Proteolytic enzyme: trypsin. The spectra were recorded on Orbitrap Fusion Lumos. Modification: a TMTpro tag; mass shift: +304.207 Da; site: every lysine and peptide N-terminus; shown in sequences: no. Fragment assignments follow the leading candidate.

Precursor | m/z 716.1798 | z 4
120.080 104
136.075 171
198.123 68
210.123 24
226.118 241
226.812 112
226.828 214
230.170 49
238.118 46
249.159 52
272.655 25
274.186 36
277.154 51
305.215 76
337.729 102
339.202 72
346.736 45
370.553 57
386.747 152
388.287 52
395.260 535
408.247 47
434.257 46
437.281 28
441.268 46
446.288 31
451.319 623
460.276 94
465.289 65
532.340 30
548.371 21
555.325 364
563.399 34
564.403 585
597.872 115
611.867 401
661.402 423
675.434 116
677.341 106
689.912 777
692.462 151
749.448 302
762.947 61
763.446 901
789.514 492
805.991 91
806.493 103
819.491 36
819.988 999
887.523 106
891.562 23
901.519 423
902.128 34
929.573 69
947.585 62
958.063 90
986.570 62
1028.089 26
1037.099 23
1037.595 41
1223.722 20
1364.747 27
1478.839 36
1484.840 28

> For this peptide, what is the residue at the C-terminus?
Lysine [K].

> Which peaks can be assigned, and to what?
451.319 = y1, 564.403 = y2, 692.462 = y3, 346.736 = y3 2+, 789.514 = y4, 395.260 = y4 2+, 947.585 = y6, 1223.722 = y8, 434.257 = b1, 677.341 = b3, 555.325 = b4 2+, 611.867 = b5 2+, 661.402 = b6 2+, 689.912 = b7 2+, 763.446 = b8 2+, 819.988 = b9 2+, 901.519 = b10 2+, 958.063 = b11 2+, 986.570 = b12 2+, 1037.099 = b13 2+, 675.434 = y3-NH3, 386.747 = y4-NH3 2+, 929.573 = y6-H2O, 465.289 = y6-H2O 2+, 1028.089 = b13-H2O 2+, 198.123 = PQ-CO internal, 226.118 = PQ internal, 249.159 = LY-CO internal, 277.154 = LY internal, 339.202 = PQL internal, 120.080 = immonium F, 136.075 = immonium Y, 305.215 = whole tag, 1037.595 = b13 2+ isotope

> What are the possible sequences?
- EQDKIVGFLYLGTPQLK: 0.99

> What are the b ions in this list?
b1, b3, b4, b5, b6, b7, b8, b9, b10, b11, b12 and b13.

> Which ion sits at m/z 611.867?
m/z 611.867, ion b5 2+, the first 5 residues (EQDKI), charge 2+.

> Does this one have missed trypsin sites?
Count: 1. Location: after K4.